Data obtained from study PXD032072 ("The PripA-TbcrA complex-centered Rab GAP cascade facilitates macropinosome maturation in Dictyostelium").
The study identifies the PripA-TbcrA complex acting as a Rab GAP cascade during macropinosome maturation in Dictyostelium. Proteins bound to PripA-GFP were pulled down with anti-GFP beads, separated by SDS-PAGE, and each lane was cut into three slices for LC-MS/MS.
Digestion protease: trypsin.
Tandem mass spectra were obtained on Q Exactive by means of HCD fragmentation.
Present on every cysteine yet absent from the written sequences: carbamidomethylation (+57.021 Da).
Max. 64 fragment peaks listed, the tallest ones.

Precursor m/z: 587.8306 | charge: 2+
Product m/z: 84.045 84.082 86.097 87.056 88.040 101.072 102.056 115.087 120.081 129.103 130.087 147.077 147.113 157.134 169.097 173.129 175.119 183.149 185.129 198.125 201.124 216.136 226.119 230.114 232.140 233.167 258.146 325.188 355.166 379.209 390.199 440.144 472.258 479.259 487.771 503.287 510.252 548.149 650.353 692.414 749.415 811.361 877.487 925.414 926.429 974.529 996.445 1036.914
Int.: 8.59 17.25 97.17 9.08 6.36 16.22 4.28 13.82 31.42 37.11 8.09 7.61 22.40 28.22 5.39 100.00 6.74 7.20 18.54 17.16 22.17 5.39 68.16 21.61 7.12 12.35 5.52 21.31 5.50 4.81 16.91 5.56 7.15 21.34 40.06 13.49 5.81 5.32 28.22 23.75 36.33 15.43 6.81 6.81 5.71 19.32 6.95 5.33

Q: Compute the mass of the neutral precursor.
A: Take the m/z, subtract 1.00728, multiply what remains by 2, and you get 1173.647 Da.

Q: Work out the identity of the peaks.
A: 147.113 is y1+ +K, 390.199 is y3+ +NE, 503.287 is y4+ +I, 650.353 is y5+ +F, 749.415 is y6+ +V, 877.487 is y7+ +Q, 974.529 is y8+ +P, 487.771 is y8++, 201.124 is b2+ +TV, 129.103 is y1-H2O+, 130.087 is y1-NH3+, 258.146 is y2-H2O+, 479.259 is y8-NH3++, 173.129 is a2+, 198.125 is internal-PQ-CO, 226.119 is internal-PQ, 325.188 is internal-VPQ, 472.258 is internal-PQVF, 84.045 is Imm-E-H2O, 84.082 is Imm-K-NH3, 86.097 is Imm-L/I, 87.056 is Imm-N, 101.072 is Imm-Q, 102.056 is Imm-E, 120.081 is Imm-F

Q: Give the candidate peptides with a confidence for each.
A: TVPQVFINEK [confident]

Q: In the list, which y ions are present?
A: y1, y3, y4, y5, y6, y7 and y8.

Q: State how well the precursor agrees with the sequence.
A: +6.2 ppm, based on a calculated m/z of 587.8270.

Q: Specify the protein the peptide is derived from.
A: Glutaredoxin (grxA, Q54GP8), residues 64 to 73.